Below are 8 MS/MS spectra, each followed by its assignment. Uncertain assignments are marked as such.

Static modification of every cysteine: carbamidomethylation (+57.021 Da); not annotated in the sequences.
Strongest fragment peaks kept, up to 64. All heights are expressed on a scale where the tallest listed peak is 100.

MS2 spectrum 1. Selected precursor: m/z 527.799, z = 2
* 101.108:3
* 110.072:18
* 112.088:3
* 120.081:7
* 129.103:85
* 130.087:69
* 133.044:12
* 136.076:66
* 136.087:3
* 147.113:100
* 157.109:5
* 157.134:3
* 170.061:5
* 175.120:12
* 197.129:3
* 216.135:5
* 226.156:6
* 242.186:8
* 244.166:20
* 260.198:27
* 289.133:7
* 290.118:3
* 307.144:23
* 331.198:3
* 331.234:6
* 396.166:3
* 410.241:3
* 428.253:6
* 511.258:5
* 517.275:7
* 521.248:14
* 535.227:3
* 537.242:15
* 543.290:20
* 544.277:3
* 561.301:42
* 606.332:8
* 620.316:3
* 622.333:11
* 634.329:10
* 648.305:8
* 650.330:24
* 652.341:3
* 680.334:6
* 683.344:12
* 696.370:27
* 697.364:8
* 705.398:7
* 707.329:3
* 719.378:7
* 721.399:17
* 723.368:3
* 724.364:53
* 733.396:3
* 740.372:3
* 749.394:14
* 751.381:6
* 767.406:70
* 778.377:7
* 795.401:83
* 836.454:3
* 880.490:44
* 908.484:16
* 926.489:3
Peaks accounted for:
101.11,imm K
112.09,imm R-17
129.10,y1-18
130.09,y1-17
136.08,imm Y
147.11,y1
242.19,y2-18
260.20,y2
331.23,y3
543.29,b5-18
544.28,b5-17
561.30,b5
696.37,a6
724.36,b6
767.41,a7
778.38,b7-17
795.40,b7
880.49,a8
908.48,b8
Match: RTTTTYALK
How sure: favoured
Competing matches: none in contention

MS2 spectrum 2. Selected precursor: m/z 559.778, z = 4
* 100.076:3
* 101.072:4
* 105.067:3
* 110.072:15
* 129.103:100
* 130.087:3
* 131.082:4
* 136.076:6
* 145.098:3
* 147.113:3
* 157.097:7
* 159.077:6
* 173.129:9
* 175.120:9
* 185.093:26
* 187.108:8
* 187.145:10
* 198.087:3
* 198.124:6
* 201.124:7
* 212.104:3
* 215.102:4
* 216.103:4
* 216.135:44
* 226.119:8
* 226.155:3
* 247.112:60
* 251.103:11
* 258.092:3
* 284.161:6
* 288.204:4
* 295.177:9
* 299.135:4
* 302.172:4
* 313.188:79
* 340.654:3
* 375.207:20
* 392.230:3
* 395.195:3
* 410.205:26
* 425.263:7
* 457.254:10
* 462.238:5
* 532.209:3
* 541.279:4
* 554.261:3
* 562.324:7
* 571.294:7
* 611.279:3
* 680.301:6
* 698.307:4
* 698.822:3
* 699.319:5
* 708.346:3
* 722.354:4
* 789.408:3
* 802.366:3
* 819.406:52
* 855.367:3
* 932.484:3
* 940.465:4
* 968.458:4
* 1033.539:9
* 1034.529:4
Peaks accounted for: -
Match: none found

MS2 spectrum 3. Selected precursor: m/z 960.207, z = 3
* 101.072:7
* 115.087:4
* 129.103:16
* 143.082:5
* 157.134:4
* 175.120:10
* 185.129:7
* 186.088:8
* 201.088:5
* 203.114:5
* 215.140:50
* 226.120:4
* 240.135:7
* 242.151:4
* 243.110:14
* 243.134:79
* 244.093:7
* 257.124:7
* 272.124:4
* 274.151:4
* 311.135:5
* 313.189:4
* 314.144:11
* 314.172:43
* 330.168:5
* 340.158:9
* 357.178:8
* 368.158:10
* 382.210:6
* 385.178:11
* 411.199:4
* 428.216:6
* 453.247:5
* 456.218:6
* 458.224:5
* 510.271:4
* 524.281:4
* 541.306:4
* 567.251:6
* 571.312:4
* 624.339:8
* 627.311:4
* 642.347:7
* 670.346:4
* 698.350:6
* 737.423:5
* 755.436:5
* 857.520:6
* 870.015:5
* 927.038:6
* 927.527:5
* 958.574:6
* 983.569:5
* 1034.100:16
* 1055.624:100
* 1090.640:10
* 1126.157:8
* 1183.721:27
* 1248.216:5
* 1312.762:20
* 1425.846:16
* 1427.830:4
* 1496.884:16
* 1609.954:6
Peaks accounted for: -
Match: no peptide assigned

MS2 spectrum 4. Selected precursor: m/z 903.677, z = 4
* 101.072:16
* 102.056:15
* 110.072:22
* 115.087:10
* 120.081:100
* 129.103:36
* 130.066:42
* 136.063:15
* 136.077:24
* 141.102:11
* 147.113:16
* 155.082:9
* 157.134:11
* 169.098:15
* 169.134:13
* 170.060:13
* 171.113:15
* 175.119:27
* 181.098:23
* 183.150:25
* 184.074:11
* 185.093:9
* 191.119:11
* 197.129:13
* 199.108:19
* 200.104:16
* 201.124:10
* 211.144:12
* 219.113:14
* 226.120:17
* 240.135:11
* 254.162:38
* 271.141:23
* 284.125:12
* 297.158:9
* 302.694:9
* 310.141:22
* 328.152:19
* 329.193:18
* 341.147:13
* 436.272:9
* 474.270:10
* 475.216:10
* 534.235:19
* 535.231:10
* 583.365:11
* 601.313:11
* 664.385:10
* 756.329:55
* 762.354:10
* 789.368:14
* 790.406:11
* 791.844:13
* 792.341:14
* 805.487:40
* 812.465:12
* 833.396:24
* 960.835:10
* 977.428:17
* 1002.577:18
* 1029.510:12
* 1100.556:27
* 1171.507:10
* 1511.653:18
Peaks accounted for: -
Match: none found

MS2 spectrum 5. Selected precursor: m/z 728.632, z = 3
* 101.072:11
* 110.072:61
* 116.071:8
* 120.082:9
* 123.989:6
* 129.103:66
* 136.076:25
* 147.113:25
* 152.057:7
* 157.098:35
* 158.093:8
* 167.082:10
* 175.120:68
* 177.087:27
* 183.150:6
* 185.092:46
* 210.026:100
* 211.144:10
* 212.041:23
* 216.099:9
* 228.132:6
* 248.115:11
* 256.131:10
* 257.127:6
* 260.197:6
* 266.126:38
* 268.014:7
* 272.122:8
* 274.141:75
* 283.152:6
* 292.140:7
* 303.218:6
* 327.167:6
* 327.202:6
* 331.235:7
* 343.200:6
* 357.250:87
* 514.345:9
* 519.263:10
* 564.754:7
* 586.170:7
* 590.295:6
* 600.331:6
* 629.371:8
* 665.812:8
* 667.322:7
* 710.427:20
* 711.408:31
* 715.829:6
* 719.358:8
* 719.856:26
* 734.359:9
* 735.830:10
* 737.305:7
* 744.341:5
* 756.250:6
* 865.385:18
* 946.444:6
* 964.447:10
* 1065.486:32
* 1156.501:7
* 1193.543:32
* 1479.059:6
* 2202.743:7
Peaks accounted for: -
Match: unidentified

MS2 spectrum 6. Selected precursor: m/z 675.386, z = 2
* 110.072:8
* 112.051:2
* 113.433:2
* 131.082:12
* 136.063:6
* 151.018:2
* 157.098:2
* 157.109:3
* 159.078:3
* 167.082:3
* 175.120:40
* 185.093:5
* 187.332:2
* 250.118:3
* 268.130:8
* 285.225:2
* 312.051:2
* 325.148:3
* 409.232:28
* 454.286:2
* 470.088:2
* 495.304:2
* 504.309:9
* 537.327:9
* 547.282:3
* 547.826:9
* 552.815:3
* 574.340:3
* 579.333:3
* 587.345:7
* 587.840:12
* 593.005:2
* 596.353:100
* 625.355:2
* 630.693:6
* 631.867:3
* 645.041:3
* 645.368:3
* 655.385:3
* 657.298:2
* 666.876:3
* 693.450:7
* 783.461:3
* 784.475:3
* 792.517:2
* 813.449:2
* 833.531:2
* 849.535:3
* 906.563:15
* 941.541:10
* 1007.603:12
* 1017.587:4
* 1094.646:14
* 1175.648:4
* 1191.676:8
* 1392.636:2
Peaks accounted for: -
Match: unknown

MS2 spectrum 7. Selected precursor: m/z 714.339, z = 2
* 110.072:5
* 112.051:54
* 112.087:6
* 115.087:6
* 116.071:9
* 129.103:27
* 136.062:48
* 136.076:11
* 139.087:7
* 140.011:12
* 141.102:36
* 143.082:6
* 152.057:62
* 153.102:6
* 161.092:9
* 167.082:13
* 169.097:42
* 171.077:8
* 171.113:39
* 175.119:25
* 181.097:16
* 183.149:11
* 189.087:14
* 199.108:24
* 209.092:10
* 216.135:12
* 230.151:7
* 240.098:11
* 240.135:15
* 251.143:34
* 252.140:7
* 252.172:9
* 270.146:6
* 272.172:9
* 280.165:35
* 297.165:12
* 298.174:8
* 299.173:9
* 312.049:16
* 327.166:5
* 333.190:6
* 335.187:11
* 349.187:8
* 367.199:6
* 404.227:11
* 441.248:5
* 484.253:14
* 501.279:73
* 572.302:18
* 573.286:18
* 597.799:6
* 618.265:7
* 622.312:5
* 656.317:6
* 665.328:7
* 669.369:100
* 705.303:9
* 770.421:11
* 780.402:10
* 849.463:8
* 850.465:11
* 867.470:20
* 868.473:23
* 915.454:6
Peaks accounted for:
112.09,imm R-17
153.10,b2-18
171.11,b2
175.12,y1
299.17,b3
333.19,y3
404.23,y4
Match: AVQFS(ph)NVPTATGR
How sure: outside chance
Competing matches: AVQFS(ph)NVTPATGR - outside chance
Two adjacent residues could be the other way round.

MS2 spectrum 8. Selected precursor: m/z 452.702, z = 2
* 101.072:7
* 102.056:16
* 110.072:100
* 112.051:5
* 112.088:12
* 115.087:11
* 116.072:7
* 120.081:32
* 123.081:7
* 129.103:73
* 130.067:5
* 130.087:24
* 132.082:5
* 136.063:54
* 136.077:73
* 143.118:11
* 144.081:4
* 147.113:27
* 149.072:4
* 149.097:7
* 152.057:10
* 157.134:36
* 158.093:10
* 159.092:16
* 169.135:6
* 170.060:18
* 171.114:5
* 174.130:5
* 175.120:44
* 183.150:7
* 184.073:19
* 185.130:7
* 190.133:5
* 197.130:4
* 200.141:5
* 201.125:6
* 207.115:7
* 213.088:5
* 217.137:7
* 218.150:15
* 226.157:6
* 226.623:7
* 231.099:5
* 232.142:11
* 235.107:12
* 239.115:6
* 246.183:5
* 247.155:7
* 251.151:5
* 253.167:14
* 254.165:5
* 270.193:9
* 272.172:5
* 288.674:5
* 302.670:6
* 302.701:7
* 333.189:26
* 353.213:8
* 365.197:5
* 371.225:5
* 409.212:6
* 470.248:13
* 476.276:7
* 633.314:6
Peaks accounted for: -
Match: none found

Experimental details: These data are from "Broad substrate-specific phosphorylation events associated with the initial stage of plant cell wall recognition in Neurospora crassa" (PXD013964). Species: Neurospora crassa. Digestion protease: trypsin. Acquisition was done on Q Exactive.